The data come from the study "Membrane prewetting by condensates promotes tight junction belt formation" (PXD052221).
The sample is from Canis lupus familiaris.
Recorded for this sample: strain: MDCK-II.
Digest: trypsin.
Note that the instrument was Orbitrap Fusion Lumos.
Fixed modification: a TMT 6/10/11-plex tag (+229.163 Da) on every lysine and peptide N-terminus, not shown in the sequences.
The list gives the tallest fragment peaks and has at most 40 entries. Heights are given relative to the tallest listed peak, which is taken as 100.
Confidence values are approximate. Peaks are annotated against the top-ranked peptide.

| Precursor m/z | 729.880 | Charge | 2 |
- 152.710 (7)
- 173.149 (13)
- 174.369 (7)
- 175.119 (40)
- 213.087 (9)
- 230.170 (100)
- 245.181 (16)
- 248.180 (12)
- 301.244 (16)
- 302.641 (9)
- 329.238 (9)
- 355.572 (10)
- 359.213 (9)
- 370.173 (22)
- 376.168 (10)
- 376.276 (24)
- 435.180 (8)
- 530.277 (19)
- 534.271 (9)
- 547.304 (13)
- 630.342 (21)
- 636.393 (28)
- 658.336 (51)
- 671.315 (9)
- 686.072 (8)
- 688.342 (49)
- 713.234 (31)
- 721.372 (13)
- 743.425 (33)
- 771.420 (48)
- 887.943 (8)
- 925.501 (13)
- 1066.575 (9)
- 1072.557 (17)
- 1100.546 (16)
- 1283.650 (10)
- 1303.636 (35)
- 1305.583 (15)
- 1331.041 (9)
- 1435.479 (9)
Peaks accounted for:
y1	175.119
tag ion	230.170
b1	359.213
y3-NH3	370.173
b3	530.277
y4	534.271
a4	630.342
b4	658.336
y6-NH3	671.315
y6	688.342
prec-NH3++	721.372
a5	743.425
b5	771.420
b7	925.501
b8	1072.557
y10	1100.546
Match: EGNQIPGFPDR (99%)
Elemental formula: C61[13C]4H100N17[15N]O20; Calculated mass: 1457.7466 Da; Matched intensity: 59%; Bond coverage: 7 of 10; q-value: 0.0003; Protein: Rab-like protein 3 (RABL3, A0A8C0RGS7); Organism: Canis lupus; Precursor neutral mass: 1457.745 Da